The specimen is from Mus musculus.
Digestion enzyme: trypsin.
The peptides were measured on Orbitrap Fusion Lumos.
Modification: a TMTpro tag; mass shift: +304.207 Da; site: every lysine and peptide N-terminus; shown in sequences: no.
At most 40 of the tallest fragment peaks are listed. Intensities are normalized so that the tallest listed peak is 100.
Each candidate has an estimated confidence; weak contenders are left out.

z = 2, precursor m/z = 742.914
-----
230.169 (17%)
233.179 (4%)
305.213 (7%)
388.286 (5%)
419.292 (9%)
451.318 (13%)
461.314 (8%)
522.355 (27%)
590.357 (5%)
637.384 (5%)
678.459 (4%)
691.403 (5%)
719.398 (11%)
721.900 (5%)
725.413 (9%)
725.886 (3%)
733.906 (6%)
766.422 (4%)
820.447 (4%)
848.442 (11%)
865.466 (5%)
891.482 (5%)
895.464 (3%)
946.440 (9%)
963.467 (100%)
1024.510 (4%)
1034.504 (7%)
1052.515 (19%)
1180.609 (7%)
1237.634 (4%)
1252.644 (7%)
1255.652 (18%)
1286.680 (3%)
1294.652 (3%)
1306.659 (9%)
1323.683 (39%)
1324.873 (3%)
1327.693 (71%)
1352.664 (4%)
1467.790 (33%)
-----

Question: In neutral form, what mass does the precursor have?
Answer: Result 1483.813 Da; calc: (m/z − 1.00728) × 2.

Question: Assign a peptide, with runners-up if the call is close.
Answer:
1. REEEDAK: very high, 99%

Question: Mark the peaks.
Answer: 305.21: tag ion, 451.32: y1, 461.31: b1, 522.36: y2, 590.36: b2, 637.38: y3, 691.40: a3, 719.40: b3, 733.91: prec-H2O²⁺, 766.42: y4, 820.45: a4, 848.44: b4, 895.46: y5, 946.44: b5-NH3, 963.47: b5, 1024.51: y6, 1034.50: b6

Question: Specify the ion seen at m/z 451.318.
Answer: m/z 451.318, ion y1, the last residue (K), charge 1+.

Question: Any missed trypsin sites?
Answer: Uncut after R1; total 1.

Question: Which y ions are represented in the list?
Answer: y1, y2, y3, y4, y5 and y6.